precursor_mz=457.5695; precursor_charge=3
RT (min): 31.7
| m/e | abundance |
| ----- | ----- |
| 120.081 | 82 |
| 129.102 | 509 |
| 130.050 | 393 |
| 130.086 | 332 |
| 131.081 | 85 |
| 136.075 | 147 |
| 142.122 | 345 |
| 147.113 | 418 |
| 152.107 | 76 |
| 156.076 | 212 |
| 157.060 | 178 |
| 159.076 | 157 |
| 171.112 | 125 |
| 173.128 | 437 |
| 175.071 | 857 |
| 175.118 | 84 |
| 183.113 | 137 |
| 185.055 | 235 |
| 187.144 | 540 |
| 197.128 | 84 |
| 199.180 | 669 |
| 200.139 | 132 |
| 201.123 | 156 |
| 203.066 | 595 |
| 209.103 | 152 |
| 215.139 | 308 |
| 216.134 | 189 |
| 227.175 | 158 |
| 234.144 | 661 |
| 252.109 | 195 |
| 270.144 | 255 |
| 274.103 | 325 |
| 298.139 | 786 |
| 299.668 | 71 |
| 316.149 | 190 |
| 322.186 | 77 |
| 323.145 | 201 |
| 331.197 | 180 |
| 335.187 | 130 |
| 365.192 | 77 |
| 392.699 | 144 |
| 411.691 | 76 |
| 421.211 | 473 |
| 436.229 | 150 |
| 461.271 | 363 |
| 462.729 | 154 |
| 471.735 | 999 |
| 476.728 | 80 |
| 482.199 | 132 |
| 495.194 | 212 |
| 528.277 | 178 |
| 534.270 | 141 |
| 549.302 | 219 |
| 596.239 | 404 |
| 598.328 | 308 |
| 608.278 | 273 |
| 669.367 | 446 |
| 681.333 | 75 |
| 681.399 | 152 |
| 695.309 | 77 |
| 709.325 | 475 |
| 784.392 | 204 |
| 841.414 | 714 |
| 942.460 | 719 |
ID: DSIITGDAHNISK
Confidence: 99%
Mods: none | Error: +2.1 ppm | Backbone bonds with an ion: 10 of 12 | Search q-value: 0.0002 | Protein: Cell wall integrity and stress response component 2 (WSC2, P53832) | Species: Saccharomyces cerevisiae | Order taken from the database: D1-S2, N10-I11
Annotated peaks: 129.102 [y1-18] | 130.086 [y1-17] | 131.081 [internal TG-28] | 147.113 [y1] | 159.076 [internal TG] | 173.128 [internal SI-28] | 175.071 [a2] | 183.113 [internal SI-18] | 185.055 [b2-18] | 187.144 [internal IT-28] | 197.128 [internal IT-18] | 199.180 [internal II-28] | 201.123 [internal SI] | 203.066 [b2] | 209.103 [internal AH] | 215.139 [internal IT] | 216.134 [y2-18] | 227.175 [internal II] | 234.144 [y2] | 252.109 [internal HN] | 274.103 [internal TGD] | 298.139 [b3-18] | 299.668 [y5^2+] | 316.149 [b3] | 323.145 [internal AHN] | 335.187 [y6^2+] | 365.192 [internal HNI] | 392.699 [y7^2+] | 421.211 [y8^2+] | 436.229 [internal AHNI] | 461.271 [y4] | 462.729 [y9-18^2+] | 471.735 [y9^2+] | 528.277 [y10^2+] | 598.328 [y5] | 669.367 [y6] | 784.392 [y7] | 841.414 [y8] | 942.460 [y9]

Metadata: In terms of species, the sample is from Saccharomyces cerevisiae. Experimental condition: strain: BY4742 derivative; material: purified oligosaccharyltransferase complex; genotype: OST3 complex only (ost6 deletion, OST3 overexpression, OST4-1D4 tag); extract: tryptic peptides, EndoH deglycosylated. Proteolysis: trypsin. Spectra from Q Exactive, fragmentation method HCD.